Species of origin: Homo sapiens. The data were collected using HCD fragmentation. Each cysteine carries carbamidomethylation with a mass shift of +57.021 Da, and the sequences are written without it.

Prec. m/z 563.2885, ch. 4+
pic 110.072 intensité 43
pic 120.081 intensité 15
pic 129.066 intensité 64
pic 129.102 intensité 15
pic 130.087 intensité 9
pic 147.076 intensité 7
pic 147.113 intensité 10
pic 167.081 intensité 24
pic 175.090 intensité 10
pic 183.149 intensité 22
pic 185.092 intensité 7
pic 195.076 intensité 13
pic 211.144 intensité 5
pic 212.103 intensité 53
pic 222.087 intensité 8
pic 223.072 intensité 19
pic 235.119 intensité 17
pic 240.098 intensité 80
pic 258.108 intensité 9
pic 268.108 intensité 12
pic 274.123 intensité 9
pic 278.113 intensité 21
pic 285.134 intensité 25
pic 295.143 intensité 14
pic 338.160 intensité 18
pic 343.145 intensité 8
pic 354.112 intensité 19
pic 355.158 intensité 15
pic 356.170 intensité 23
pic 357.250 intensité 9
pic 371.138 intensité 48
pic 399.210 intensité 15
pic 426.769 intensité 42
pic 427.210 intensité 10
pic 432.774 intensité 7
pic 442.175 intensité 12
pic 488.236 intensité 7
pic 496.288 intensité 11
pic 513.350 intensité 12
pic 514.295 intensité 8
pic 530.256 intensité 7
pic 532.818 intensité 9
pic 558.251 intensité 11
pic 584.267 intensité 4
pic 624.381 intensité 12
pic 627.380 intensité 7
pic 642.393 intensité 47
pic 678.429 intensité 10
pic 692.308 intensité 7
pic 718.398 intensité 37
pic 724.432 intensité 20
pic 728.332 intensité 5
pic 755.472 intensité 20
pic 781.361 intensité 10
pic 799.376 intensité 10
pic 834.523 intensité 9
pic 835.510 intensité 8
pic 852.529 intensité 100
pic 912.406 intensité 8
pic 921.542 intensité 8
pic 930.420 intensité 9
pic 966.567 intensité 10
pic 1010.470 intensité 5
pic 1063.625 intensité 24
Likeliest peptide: EQMAAFHPSSTPNPLERPIK, probability 0.99
Elemental formula: C99H156N28O30S
Mass error: -0.6 ppm
Source protein: Rho GTPase-activating protein 25 (ARHGAP25, P42331)
Position in protein: 30-49
Observed mass: 2249.125 Da
Fragment matches:
110.072 → immonium H
120.081 → immonium F
129.102 → y1-H2O
130.087 → y1-NH3
147.113 → y1
167.081 → internal PS-H2O
183.149 → internal PL-CO
185.092 → internal PS
211.144 → internal PL
212.103 → internal PN
235.119 → internal HP
240.098 → b2-H2O
258.108 → b2
274.123 → internal MAA
285.134 → internal FH
356.170 → internal AFH
357.250 → y3
371.138 → b3-H2O
426.769 → y7 2+
427.210 → internal AAFH
442.175 → b4-H2O
496.288 → internal PLER
513.350 → y4
584.267 → internal PSSTPN
624.381 → y5-H2O
642.393 → y5
718.398 → y13 2+
755.472 → y6
834.523 → y7-H2O
835.510 → y7-NH3
852.529 → y7
912.406 → b8
966.567 → y8
1063.625 → y9